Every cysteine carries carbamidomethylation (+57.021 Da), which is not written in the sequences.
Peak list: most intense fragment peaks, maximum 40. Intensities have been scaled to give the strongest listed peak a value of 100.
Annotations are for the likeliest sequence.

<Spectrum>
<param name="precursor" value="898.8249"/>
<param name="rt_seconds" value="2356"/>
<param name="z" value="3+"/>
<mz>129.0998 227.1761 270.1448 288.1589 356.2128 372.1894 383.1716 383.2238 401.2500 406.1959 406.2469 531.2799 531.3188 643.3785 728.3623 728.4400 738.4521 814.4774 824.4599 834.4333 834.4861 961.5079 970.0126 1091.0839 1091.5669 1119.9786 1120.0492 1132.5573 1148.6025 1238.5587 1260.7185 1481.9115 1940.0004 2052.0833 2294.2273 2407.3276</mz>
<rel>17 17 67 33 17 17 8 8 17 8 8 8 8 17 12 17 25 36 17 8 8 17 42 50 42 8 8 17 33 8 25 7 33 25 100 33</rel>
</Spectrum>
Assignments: y15^2 at 824.4599; y17^2 +YQ at 970.0126; y18 +L at 2052.0833; y19^2 +E at 1091.0839; y20 +L at 2294.2273; y21 +I at 2407.3276; y22^2 +L at 1260.7185; b3 +SSL at 288.1589; b4 +I at 401.2500; b6 +LE at 643.3785; y17-17^2 at 961.5079; b3-18 at 270.1448; b4-18 at 383.2238; b7-18 at 738.4521; internal LI at 227.1761
Interpretation: SSLILELYQESDFNKLPITLAATK
Chance of being right: 0.90
Other contenders: none
Modified residues: none
Chemical formula: C123H200N28O39
Mass error: +0.0 ppm
Intensity explained: 60%
Bonds covered: 7 of 23
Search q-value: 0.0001

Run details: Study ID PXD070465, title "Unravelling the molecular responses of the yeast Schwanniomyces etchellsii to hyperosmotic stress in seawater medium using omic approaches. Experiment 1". Schwanniomyces etchellsii was grown in freshwater-based (YPD) or seawater-based (SW-YPD) medium and sampled at different growth stages. Proteomes were compared to find molecular features behind its halotolerance. Conditions of this sample: organism: Schwanniomyces etchellsii; strain: CECT 11406; material: yeast cells. Cleaved with trypsin. MS used: TripleTOF 6600+.